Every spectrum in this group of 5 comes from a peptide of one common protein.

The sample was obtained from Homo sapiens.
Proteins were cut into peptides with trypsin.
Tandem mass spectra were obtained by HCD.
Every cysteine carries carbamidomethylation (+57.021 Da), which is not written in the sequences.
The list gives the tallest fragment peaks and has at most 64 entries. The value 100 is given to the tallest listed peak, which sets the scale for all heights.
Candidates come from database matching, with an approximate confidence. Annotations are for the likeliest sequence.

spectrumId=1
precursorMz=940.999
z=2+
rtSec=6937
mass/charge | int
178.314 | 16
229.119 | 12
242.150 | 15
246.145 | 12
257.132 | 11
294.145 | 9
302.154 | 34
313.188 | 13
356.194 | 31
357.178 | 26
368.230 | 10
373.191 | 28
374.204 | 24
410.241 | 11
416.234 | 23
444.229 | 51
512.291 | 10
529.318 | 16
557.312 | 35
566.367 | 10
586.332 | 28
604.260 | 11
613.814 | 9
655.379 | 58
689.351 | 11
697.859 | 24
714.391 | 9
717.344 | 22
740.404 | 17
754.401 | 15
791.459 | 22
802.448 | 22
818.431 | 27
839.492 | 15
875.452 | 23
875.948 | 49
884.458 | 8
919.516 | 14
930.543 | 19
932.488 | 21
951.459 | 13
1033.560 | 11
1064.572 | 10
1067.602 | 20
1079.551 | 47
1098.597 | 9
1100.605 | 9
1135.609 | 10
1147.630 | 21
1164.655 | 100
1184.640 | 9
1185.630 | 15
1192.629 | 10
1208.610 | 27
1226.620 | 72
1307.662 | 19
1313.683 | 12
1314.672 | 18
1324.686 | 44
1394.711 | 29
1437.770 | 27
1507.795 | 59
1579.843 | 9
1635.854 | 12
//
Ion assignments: 246.145 (y2 +NL), 374.204 (y3 +Q), 655.379 (y6 +PAI), 802.448 (y7 +F), 930.543 (y8 +K), 1067.602 (y9 +H), 1164.655 (y10 +P), 1324.686 (y11 +C), 1437.770 (y12 +L), 1579.843 (y14 +AA), 302.154 (b3 +GLM), 373.191 (b4 +A), 444.229 (b5 +A), 557.312 (b6 +L), 717.344 (b7 +C), 951.459 (b9 +PH), 1079.551 (b10 +K), 1226.620 (b11 +F), 613.814 (b11^2+), 1394.711 (b13 +PA), 697.859 (b13^2+), 1507.795 (b14 +I), 754.401 (b14^2+), 1635.854 (b15 +Q), 818.431 (b15^2+), 875.452 (b16^2+ +N), 229.119 (y2-NH3), 356.194 (y3-H2O), 357.178 (y3-NH3), 1147.630 (y10-NH3), 1307.662 (y11-NH3), 1208.610 (b11-H2O), 689.351 (b13-NH3^2+), 416.234 (a5), 529.318 (a6), 932.488 (p-NH3^2+), 242.150 (internal IQ), 313.188 (internal AIQ), 410.241 (internal PAIQ)
Top candidate: GLMAALCPHKFPAIQNL
Probability: 99%

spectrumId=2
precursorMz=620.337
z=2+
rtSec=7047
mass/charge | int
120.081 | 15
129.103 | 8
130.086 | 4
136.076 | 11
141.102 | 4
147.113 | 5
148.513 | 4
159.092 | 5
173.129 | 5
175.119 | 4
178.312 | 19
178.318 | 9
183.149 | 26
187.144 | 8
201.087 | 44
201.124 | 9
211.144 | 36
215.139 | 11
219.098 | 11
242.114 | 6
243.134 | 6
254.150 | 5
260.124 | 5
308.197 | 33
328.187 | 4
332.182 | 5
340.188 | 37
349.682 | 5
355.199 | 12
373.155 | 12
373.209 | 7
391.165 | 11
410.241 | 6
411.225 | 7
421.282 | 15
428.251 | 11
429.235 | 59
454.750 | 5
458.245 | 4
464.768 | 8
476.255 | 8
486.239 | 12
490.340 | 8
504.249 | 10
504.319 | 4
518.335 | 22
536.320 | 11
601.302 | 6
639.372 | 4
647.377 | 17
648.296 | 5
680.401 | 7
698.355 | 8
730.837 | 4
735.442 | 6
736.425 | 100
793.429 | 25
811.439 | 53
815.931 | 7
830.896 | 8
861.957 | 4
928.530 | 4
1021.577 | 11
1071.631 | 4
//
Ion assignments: 219.098 (y2 +EA), 332.182 (y3 +L), 429.235 (y4 +P), 639.372 (y6 +PL), 736.425 (y7 +P), 215.139 (b2 +IT), 373.209 (b4 +GT), 504.249 (b5 +M), 601.302 (b6 +P), 698.355 (b7 +P), 811.439 (b8 +L), 1021.577 (b10 +PL), 201.087 (y2-H2O), 411.225 (y4-H2O), 254.150 (b3-H2O), 355.199 (b4-H2O), 486.239 (b5-H2O), 793.429 (b8-H2O), 187.144 (a2), 476.255 (a5), 183.149 (internal PL-CO), 211.144 (internal PL), 242.114 (internal TGT-H2O), 243.134 (internal LE), 260.124 (internal TGT), 308.197 (internal PPL), 340.188 (internal PLE), 391.165 (internal TGTM), 421.282 (internal PLPL), 518.335 (internal PPLPL), 647.377 (internal PPLPLE)
Top candidate: ITGTMPPLPLEA
Probability: 99%

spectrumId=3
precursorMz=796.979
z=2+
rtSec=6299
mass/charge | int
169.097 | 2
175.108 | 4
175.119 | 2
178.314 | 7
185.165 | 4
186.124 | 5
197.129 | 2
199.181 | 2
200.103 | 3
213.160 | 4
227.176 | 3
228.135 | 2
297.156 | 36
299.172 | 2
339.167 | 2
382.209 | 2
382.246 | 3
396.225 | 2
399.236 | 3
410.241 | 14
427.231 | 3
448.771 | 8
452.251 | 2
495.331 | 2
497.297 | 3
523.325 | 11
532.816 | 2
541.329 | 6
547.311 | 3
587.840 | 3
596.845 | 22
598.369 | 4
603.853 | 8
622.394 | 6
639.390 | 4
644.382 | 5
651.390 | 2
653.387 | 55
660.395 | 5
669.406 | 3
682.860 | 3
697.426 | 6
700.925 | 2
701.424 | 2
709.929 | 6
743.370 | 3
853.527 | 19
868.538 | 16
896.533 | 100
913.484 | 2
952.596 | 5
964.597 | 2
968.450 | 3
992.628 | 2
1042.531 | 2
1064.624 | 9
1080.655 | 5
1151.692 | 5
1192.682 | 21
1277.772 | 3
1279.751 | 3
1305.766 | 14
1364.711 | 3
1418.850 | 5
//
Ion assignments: 175.108 (y2 +VG), 697.426 (y7), 598.369 (b6), 669.406 (b7 +A), 399.236 (b8^2+ +Q), 896.533 (b9 +V), 448.771 (b9^2+), 497.297 (b10^2+ +P), 1064.624 (b11 +A), 532.816 (b11^2+), 1192.682 (b12 +Q), 596.845 (b12^2+), 1305.766 (b13 +L), 653.387 (b13^2+), 1418.850 (b14 +L), 709.929 (b14^2+), 651.390 (b7-H2O), 587.840 (b12-H2O^2+), 644.382 (b13-H2O^2+), 700.925 (b14-H2O^2+), 868.538 (a9), 1277.772 (a13), 169.097 (internal PA), 185.165 (internal LV-CO), 197.129 (internal VP), 199.181 (internal LL-CO), 200.103 (internal AQ), 213.160 (internal LV), 227.176 (internal LL), 228.135 (internal QV), 297.156 (internal PAQ), 299.172 (internal AQV), 396.225 (internal AQVP), 410.241 (internal PAQL), 523.325 (internal PAQLL), 622.394 (internal PAQLLV), 701.424 (b14-H2O^2+ isotope)
Top candidate: RLTVGAAQVPAQLLVG
Probability: 99%

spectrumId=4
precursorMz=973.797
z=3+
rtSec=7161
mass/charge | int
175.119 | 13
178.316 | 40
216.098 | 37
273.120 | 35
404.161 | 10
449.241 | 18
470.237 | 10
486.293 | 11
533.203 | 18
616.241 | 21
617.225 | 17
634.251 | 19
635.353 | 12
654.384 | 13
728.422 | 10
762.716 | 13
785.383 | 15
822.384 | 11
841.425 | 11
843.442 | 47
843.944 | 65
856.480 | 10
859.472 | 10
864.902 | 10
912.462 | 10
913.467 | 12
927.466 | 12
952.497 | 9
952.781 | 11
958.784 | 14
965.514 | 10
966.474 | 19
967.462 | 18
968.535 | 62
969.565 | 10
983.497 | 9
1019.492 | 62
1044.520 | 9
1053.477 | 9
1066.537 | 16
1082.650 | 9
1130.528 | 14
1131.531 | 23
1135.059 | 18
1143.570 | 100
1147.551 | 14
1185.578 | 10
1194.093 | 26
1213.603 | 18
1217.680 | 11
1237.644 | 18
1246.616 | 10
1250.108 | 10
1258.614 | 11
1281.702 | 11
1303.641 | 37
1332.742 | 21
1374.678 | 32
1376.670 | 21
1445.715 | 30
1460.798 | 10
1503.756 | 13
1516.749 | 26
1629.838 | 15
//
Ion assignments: 470.237 (y4), 785.383 (y7 +SLD), 1019.492 (y9 +PH), 1147.551 (y10 +Q), 1246.616 (y11 +V), 1303.641 (y12 +G), 1374.678 (y13 +A), 1445.715 (y14 +A), 1516.749 (y15 +A), 1629.838 (y16 +L), 966.474 (y19^2+ +CAA), 1044.520 (y21^2+ +GV), 1143.570 (y23^2+ +PT), 1194.093 (y24^2+ +T), 1258.614 (y25^2+ +E), 216.098 (b2 +NT), 273.120 (b3 +G), 404.161 (b4 +M), 533.203 (b5 +E), 634.251 (b6 +T), 1130.528 (y10-NH3), 1135.059 (y23-NH3^2+), 1185.578 (y24-NH3^2+), 1250.108 (y25-NH3^2+), 616.241 (b6-H2O), 617.225 (b6-NH3)
Top candidate: NTGMETPTGVCAALAAAGVQPHSLDLSHN
Probability: 99%

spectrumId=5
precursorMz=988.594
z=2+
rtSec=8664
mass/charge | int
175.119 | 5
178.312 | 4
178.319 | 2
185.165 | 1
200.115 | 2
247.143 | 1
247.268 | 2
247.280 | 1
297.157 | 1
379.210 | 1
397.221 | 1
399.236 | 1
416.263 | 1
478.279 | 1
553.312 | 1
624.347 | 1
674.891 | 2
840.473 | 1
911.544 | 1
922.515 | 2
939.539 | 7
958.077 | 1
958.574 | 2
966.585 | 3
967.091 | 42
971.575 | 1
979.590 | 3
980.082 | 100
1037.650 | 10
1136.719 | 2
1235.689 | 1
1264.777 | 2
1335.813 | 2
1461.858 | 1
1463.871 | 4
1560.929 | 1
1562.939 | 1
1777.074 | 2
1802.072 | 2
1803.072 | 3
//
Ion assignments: 175.119 (y1 +R), 416.263 (y4 +GAL), 1037.650 (y10), 1136.719 (y11 +V), 1264.777 (y12 +Q), 1335.813 (y13 +A), 1463.871 (y15 +GA), 1562.939 (y16 +V), 1777.074 (y18 +LT), 200.115 (b1 +(+43.01)-R), 840.473 (b8), 939.539 (b9 +V), 1235.689 (b12 +PAQ), 674.891 (b13^2+ +L), 1461.858 (b14 +L), 1560.929 (b15 +V), 1802.072 (b18 +GAL), 399.236 (y4-NH3), 397.221 (b3-NH3), 553.312 (b5-NH3), 624.347 (b6-NH3), 922.515 (b9-NH3), 911.544 (a9), 979.590 (p-H2O^2+), 980.082 (p-NH3^2+), 297.157 (internal PAQ), 1803.072 (b18 isotope)
Top candidate: (+43.01)-RLTVGAAQVPAQLLVGALR
Probability: 85%

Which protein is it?
Monocyte differentiation antigen CD14 (CD14, P08571).

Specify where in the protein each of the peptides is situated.
RLTVGAAQVPAQLLVG (93-108), RLTVGAAQVPAQLLVGALR (93-111), ITGTMPPLPLEA (128-139), GLMAALCPHKFPAIQNL (211-227), NTGMETPTGVCAALAAAGVQPHSLDLSHN (231-259).

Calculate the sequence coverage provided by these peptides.
Coverage = 77/375 residues = 21%.